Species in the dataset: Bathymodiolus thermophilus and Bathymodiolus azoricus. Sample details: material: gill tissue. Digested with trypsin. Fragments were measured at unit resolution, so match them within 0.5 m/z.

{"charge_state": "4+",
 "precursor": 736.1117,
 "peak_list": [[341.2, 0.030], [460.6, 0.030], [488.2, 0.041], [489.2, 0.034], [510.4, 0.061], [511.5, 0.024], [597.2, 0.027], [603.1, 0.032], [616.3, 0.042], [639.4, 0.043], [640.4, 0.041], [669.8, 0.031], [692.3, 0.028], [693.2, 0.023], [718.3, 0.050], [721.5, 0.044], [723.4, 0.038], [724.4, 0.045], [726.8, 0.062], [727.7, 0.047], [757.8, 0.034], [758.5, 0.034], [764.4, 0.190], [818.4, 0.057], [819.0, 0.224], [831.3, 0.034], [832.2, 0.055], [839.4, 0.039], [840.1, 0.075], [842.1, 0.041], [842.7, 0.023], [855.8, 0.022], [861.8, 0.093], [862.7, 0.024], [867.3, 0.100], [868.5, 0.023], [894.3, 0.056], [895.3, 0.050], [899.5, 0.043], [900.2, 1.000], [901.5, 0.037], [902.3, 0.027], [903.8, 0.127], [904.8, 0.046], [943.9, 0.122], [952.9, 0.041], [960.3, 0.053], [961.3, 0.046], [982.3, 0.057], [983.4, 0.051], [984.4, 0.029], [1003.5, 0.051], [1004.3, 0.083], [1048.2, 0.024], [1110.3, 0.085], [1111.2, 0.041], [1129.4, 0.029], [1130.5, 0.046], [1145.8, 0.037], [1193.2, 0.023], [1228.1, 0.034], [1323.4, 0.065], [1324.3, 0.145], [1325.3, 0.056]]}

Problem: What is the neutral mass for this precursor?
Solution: The calculation (m/z − 1.00728) × 4 returns 2940.418 Da.

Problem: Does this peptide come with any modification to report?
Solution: Modifications to report: none.

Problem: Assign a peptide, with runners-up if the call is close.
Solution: LMDEYAGGVTVQYMTNDKLLNMGLHK
Confidence: secure, 99%

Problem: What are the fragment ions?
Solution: 839.4 y14^2 | 903.8 y15^2 | 1003.5 y17^2 | 1110.3 y20^2 | 1145.8 y21^2 | 764.4 y21^3 | 861.8 y23^3 | 900.2 y24^3 | 723.4 b6 | 943.9 y16-H2O^2 or y25^3